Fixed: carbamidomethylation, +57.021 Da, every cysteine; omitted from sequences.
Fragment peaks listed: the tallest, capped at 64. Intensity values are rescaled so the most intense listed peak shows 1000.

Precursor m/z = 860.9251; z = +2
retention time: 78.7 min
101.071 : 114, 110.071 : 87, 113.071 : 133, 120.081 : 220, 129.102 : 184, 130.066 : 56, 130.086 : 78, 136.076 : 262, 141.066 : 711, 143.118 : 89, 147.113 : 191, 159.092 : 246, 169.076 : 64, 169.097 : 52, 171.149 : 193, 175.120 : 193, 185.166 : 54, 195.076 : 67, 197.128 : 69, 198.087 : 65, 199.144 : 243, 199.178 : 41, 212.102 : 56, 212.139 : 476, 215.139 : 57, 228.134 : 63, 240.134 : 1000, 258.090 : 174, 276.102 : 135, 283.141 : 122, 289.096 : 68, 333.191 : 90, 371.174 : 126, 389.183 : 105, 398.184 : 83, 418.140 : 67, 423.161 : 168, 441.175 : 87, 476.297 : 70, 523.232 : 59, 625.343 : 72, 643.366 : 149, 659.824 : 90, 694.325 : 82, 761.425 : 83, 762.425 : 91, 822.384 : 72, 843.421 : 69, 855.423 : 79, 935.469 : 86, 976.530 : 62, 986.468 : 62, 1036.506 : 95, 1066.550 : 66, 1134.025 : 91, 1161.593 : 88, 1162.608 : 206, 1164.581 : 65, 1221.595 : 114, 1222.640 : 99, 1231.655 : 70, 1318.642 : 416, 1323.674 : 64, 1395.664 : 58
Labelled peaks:
m/z 101.071: immonium Q
m/z 113.071: a1
m/z 129.102: y1-18
m/z 130.086: y1-17
m/z 136.076: immonium Y
m/z 141.066: b1
m/z 147.113: y1
m/z 159.092: immonium W
m/z 197.128: internal TL-18
m/z 212.139: a2
m/z 215.139: internal TL
m/z 240.134: b2
m/z 283.141: internal PGQ
m/z 333.191: y2
m/z 659.824: y11(2+)
m/z 694.325: y5
m/z 822.384: y6
m/z 935.469: y7
m/z 1036.506: y8
m/z 1164.581: y9
m/z 1221.595: y10
m/z 1318.642: y11
Possible sequences: {"[Carbamyl]-PVYPGQTLQTEMWK": "almost certain"}
PTMs: carbamylation on the N-terminus; Mass error: +3.8 ppm; Share of listed intensity explained: 54%; Bonds covered: 11 of 13; Organism: Homo sapiens; Order taken from the database: T10-M12

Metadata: Sample: Homo sapiens. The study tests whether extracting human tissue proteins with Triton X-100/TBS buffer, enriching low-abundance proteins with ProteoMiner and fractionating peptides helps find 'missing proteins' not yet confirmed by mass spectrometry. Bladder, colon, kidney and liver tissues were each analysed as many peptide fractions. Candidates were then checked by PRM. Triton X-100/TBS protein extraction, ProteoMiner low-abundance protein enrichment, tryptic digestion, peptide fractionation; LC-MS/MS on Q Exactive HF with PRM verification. Conditions of this sample: material: liver tissue; method: LC-MS/MS, Q Exactive HF. The digest was prepared with trypsin. Fragmented by HCD.